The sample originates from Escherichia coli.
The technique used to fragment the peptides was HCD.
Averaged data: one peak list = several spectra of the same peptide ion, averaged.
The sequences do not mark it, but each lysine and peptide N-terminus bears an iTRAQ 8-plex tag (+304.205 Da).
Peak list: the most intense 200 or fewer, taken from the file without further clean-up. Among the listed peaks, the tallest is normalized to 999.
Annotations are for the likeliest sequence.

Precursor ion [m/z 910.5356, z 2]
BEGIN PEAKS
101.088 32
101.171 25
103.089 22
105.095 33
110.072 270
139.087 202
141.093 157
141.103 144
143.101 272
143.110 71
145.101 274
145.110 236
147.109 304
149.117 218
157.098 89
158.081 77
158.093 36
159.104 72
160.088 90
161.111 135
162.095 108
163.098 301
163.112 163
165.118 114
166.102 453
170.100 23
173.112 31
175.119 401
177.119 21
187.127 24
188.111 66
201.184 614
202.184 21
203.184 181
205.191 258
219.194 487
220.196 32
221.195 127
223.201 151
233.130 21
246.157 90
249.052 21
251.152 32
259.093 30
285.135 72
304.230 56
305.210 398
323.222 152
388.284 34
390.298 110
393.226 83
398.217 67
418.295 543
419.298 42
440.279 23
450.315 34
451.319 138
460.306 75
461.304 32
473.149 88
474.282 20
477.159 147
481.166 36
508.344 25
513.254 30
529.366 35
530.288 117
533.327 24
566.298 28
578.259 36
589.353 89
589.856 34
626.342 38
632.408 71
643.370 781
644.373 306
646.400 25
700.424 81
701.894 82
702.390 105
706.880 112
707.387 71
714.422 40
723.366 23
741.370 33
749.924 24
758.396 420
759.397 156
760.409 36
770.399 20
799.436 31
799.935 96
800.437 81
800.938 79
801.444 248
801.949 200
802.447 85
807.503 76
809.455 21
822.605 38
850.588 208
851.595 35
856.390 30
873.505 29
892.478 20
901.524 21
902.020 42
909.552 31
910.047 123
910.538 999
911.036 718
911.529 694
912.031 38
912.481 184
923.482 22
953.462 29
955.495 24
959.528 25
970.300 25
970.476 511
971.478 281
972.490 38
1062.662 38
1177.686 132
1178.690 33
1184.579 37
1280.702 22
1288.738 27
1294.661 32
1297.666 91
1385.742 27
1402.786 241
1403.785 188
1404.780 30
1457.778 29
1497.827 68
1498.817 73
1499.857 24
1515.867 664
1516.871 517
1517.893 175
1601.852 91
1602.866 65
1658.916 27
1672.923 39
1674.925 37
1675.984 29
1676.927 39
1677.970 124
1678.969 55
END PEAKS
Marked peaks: 110.072 -> imm H; 158.093 -> y1-NH3; 175.119 -> y1; 246.157 -> y2; 305.210 -> tag ion; 390.298 -> a1; 393.226 -> y3; 398.217 -> int IHF; 418.295 -> b1; 419.298 -> b1 iso1; 513.254 -> y4-NH3; 530.288 -> y4; 578.259 -> int PDDIH; 589.353 -> b5 2+; 589.856 -> b5 2+ iso1; 626.342 -> y5-NH3; 643.370 -> y5; 644.373 -> y5 iso1; 701.894 -> y9 2+; 702.390 -> y9 2+ iso1; 714.422 -> b7 2+; 741.370 -> y6-NH3; 758.396 -> y6; 759.397 -> y6 iso1; 760.409 -> int KPDD; 822.605 -> a2; 850.588 -> b2; 851.595 -> b2 iso1; 856.390 -> y7-NH3; 901.524 -> prec-H2O 2+; 902.020 -> prec-NH3 2+; 910.538 -> prec 2+; 911.036 -> prec 2+ iso1; 911.529 -> prec 2+ iso2; 912.031 -> prec 2+ iso3; 953.462 -> y8-NH3; 970.476 -> y8; 971.478 -> y8 iso1; 972.490 -> y8 iso2; 1062.662 -> b4; 1177.686 -> b5; 1178.690 -> b5 iso1; 1385.742 -> y9-NH3; 1402.786 -> y9; 1403.785 -> y9 iso1; 1404.780 -> y9 iso2
Rank 1: IKPDDIHFAR
Posterior probability: 99%
Other candidates: n/a
Modifications: only the fixed ones
Theoretical neutral mass: 1819.0566 Da